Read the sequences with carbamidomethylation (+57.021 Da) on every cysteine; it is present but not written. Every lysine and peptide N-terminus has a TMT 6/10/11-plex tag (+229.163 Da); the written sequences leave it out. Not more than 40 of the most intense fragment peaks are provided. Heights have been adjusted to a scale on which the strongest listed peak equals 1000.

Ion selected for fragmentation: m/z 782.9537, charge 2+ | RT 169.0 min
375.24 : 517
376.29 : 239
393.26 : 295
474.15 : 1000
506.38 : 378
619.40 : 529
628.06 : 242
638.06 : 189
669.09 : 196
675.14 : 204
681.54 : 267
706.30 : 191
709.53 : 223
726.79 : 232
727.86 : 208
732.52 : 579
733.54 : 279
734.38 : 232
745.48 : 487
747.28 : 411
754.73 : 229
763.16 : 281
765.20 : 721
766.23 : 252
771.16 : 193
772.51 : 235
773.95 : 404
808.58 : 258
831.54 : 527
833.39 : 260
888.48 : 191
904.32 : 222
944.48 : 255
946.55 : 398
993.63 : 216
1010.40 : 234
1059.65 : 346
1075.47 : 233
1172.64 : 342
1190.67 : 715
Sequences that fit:
1. YLLLVLMDAER (prob. 99%)
Elemental formula: C69[13C]4H122N15[15N]O19S
Mass error: +2.0 ppm
Matched intensity: 51%
Cleavages seen: 6 of 10
From protein: Signal recognition particle subunit SRP68 (SRP68, Q9UHB9)
Protein's organism: Homo sapiens
Observed mass: 1563.893 Da
Fragment matches: 474.15 (y8++) | 1190.67 (b8+) | 732.52 (b4+) | 619.40 (b3+) | 831.54 (b5+) | 375.24 (y3+) | 773.95 (precursor-H2O++) | 946.55 (y8+) | 506.38 (b2+) | 1059.65 (y9+) | 1172.64 (y10+) | 393.26 (b1+) | 733.54 (b4+ M+1) | 833.39 (y7+) | 734.38 (y6+)

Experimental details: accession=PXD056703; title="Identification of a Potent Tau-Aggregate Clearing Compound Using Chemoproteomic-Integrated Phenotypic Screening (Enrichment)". The sample was taken from Homo sapiens. The sample: strain: SH-SY5Y; material: cell lysate; extract: streptavidin enrichment of probe-labelled proteins. Proteins were proteolysed with trypsin. Mass spectrometer Orbitrap Fusion Lumos, fragmentation CID. Expect fragment mass errors of up to 0.5 m/z.